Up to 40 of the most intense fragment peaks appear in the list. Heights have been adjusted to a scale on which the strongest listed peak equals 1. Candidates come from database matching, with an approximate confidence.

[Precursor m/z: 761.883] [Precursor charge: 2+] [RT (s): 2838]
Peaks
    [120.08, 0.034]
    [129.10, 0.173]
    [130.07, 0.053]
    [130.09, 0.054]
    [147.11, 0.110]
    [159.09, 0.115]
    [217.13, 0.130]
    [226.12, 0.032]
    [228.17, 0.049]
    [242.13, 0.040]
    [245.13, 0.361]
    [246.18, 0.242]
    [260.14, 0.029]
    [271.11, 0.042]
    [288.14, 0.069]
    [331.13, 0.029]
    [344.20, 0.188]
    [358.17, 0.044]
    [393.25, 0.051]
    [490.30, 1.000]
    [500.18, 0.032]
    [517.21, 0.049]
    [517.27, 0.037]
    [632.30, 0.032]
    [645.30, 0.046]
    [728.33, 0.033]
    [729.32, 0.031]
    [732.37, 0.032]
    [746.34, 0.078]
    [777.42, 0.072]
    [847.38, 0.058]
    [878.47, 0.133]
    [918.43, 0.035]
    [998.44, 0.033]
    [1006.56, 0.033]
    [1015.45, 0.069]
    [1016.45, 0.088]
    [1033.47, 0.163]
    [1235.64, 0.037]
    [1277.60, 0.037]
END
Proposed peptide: WTNDKTTADPFVK
Est. probability: 0.99
Modifications: none | Molecular formula: C69H103N17O22 | Matched intensity: 91% | Bonds covered: 9 of 12 | Species: Homo sapiens | Residues whose order the peaks leave open: W1-T2, N3-D4, T7-A8
Ion assignments:
y1: 147.11
y2: 246.18
y3: 393.25
y4: 490.30
y7: 777.42
y8: 878.47
y9: 1006.56
y11: 1235.64
b2: 288.14
b4: 517.21
b5: 645.30
b6: 746.34
b8: 918.43
b9: 1033.47
b11: 1277.60
y1-H2O: 129.10
y1-NH3: 130.09
y2-H2O: 228.17
b4-NH3: 500.18
b6-H2O: 728.33
b6-NH3: 729.32
b9-H2O: 1015.45
b9-NH3: 1016.45
a2: 260.14
int(PF-CO): 217.13
int(PF): 245.13
int(TND): 331.13
int(PFV): 344.20
int(NDK): 358.17
Imm-F: 120.08
Imm-W: 159.09

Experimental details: Organism of origin: Homo sapiens. Precursor fragmentation: HCD.